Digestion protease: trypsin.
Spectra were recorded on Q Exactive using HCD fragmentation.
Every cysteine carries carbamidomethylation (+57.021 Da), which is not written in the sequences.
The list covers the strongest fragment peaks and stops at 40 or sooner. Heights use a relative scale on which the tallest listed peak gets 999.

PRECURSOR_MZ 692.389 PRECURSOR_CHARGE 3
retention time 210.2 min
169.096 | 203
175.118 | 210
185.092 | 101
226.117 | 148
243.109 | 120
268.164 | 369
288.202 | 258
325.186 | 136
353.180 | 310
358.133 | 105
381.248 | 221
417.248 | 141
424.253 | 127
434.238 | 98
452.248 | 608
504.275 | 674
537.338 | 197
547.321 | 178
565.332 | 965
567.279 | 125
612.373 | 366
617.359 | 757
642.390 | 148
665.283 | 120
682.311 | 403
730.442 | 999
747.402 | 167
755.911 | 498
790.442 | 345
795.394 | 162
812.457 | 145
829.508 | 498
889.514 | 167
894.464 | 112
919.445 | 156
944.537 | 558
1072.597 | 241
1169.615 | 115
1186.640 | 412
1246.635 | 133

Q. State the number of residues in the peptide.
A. It has 20 residues.

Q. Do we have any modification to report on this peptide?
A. None to report.

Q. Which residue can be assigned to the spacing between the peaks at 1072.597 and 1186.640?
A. Between the peaks lies a gap of 114.043, matching asparagine (N), for which the residue mass is 114.043.

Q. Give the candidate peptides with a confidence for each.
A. PSPAVLPAGVNQDVLLSELR
Confidence: 99%

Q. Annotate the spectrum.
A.
internal PA	169.10
y1	175.12
b2	185.09
internal PAG	226.12
internal NQ	243.11
internal PAV	268.16
y2	288.20
a4	325.19
b4	353.18
internal NQD	358.13
internal PAVL	381.25
y3	417.25
a5	424.25
b5-H2O	434.24
b5	452.25
y4	504.28
a6	537.34
b6-H2O	547.32
b6	565.33
y5	617.36
y6	730.44
y14-NH3++	747.40
y14++	755.91
b9	790.44
y15++	812.46
y7	829.51
b10	889.51
y8	944.54
y9	1072.60
y10-NH3	1169.62
y10	1186.64
b13	1246.64

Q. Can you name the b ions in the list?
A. b2, b4, b5, b6, b9, b10 and b13.

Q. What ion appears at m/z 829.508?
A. Assignment for m/z 829.508: y7, i.e. the last 7 residues (VLLSELR), charge 1+.